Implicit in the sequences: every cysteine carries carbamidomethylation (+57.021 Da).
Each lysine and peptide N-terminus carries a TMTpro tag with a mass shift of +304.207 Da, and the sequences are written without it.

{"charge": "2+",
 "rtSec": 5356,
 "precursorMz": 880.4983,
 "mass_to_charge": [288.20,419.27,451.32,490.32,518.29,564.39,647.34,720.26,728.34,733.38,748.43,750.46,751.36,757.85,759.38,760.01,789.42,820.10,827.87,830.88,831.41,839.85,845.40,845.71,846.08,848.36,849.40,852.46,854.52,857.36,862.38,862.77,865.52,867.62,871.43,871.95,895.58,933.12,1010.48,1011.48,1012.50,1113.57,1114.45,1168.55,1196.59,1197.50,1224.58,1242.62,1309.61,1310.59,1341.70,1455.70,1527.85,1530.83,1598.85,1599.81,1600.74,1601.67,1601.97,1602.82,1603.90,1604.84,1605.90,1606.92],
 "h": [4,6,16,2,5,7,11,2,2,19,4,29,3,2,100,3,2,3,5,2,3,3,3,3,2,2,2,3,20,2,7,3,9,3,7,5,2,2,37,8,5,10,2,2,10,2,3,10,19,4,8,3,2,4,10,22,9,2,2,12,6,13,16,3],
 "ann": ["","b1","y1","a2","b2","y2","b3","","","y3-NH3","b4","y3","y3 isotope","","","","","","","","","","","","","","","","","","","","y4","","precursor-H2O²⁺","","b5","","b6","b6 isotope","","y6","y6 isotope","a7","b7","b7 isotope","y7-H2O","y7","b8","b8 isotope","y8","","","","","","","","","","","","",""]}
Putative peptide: NVETFDWLK (99%)
Modifications: only the fixed ones
Molecular formula: C70[13C]14H128N14[15N]4O22
Backbone bonds with an ion: 8 of 8
Protein: Putative secreted solute-binding protein (KY5_6176, A0A291QI87)
Taxon: Streptomyces formicae
Measured neutral mass: 1758.982 Da

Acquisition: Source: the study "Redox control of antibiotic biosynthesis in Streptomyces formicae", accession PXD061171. The analysed material came from Streptomyces formicae. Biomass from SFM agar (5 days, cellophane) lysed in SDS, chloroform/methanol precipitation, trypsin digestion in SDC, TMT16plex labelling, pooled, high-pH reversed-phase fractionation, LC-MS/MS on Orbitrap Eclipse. Experimental condition: material: whole-cell biomass; medium: SFM agar; time: 5 days growth. Digestion was done with trypsin. Tandem mass spectra were obtained on Orbitrap Eclipse by means of CID fragmentation. Fragment m/z values are accurate only to about 0.5.